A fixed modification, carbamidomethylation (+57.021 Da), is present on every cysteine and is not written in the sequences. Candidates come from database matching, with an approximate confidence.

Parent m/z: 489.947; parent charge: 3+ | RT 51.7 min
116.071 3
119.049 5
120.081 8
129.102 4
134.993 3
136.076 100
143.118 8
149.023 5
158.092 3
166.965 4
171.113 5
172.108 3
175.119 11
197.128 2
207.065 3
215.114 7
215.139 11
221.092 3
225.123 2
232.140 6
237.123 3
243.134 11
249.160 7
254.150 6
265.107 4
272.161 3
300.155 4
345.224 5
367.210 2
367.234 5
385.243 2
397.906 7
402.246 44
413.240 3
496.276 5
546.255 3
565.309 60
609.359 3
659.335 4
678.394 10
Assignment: IEIGLTYIYGIGR
Reliability: 99%
Explained intensity: 80%
Peak annotations: [(175.119, "y(1)"), (232.140, "y(2)"), (345.224, "y(3)"), (402.246, "y(4)"), (565.309, "y(5)"), (678.394, "y(6)"), (243.134, "b(2)"), (413.240, "b(4)"), (158.092, "y(1)-NH3"), (215.114, "y(2)-NH3"), (225.123, "b(2)-H2O"), (609.359, "b(6)-H2O"), (215.139, "a(2)"), (385.243, "a(4)"), (143.118, "int. IG-CO"), (171.113, "int. IG"), (221.092, "int. YG"), (254.150, "int. GLT-H2O"), (272.161, "int. GLT"), (300.155, "int. EIG"), (136.076, "imm(Y)")]

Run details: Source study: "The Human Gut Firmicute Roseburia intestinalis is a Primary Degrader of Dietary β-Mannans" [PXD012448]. Organism of origin: Roseburia intestinalis L1-82. The sample: strain: L1-82; genome: PRJNA30005; medium: YCFA with 0.5% acetylated galactoglucomannan; time: mid-exponential phase. Digested with trypsin. Peptides were fragmented with HCD and the spectra were recorded on Q Exactive.